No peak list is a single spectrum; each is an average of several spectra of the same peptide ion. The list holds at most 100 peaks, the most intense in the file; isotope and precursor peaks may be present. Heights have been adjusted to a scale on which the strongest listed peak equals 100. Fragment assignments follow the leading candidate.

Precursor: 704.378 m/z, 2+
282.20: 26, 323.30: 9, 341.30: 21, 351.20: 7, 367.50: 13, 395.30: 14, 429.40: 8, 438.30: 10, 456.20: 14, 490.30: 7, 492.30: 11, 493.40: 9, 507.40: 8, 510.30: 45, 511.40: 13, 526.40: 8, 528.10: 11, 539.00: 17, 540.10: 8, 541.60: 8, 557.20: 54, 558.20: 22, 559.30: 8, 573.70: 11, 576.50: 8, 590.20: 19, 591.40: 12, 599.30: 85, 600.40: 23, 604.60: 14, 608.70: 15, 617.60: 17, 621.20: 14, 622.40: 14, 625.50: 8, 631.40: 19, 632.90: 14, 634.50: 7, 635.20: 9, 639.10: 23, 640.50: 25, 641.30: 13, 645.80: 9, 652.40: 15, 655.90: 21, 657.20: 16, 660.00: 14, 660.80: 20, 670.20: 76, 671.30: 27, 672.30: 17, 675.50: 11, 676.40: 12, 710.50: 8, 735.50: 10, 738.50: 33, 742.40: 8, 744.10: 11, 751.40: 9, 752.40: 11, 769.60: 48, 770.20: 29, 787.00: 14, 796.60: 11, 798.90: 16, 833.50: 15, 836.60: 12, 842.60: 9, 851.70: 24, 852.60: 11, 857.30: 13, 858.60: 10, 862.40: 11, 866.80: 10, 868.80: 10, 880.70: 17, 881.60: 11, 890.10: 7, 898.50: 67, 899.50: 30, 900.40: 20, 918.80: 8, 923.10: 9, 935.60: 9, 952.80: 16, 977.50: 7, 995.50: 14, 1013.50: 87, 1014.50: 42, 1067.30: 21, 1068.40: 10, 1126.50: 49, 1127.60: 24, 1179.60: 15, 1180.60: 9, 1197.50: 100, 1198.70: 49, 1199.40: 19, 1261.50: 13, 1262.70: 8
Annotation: y3 +GHK (341.30); y4 +D (456.20); y5 +T (557.20); y6 +I (670.20); y7 +V (769.60); y8 +E (898.50); y9 +D (1013.50); y9^2+ (507.40); y10 +L (1126.50); y11 +A (1197.50); y11^2+ (599.30); b3 +PIA (282.20); b4 +L (395.30); b5 +D (510.30); b7 +EV (738.50); b5-H2O (492.30); b8-H2O (833.50); b5 13C (511.40); y5 13C (558.20); y6 13C (671.30); y8 13C (899.50); y9 13C (1014.50); y10 13C (1127.60); y11 13C (1198.70)
Peptide: PIALDEVITDGHK
Conf.: 99%
Mods: none
Molecular formula: C62H102N16O21
Monoisotopic mass: 1406.7405 Da
From protein: Bifunctional aldehyde-alcohol dehydrogenase AdhE (adhE, P0A9Q7)
Protein positions: 468-480
Residues the ladder does not order: P1-I2, G11-K13

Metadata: Biological source: Escherichia coli. Method used for fragmentation: CID. Fragment m/z values are accurate only to about 0.5.